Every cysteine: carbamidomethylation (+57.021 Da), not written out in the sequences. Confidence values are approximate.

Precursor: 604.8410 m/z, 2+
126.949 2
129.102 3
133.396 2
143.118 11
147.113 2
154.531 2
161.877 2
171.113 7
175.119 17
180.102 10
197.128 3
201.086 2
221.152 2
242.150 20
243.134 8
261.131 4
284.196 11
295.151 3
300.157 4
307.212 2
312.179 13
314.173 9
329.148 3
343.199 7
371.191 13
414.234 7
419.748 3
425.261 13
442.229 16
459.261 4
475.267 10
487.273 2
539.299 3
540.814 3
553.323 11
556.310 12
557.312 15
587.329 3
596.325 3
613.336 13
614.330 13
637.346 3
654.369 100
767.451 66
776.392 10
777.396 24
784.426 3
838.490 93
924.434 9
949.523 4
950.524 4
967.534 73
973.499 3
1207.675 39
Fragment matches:
175.119 → y1
312.179 → y2
425.261 → y3
553.323 → y4
654.369 → y5
767.451 → y6
838.490 → y7
419.748 → y7 2+
967.534 → y8
540.814 → y9 2+
242.150 → b3
371.191 → b4
442.229 → b5
784.426 → b8
295.151 → y2-NH3
637.346 → y5-NH3
949.523 → y8-H2O
475.267 → y8-H2O 2+
343.199 → a4
414.234 → a5
596.325 → p-NH3 2+
143.118 → int GL-CO
171.113 → int GL
201.086 → int EA
243.134 → int LE
300.157 → int GLE
314.173 → int LEA
950.524 → y8-H2O isotope
Possible identities:
  AGLEAITQLHR, probability 0.99
PTMs: none
Elemental formula: C52H89N17O16
Monoisotopic mass: 1207.6673 Da
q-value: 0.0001
Measured neutral mass: 1207.667 Da
Residues whose order the peaks leave open: A1-G2

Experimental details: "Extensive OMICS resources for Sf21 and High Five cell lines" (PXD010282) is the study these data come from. Species in the dataset: Spodoptera frugiperda and Trichoplusia ni. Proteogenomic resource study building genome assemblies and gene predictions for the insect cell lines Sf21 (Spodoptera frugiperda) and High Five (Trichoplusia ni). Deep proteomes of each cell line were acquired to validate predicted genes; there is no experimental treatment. Sample conditions: strain: High Five; material: cells; extract: tryptic peptides, high pH reversed-phase prefractionated; method: MaxQuant Andromeda peak list, HCD FTMS. The peptides result from digestion with trypsin. Fragment peaks have been charge-reduced to 1+ wherever their charge could be determined.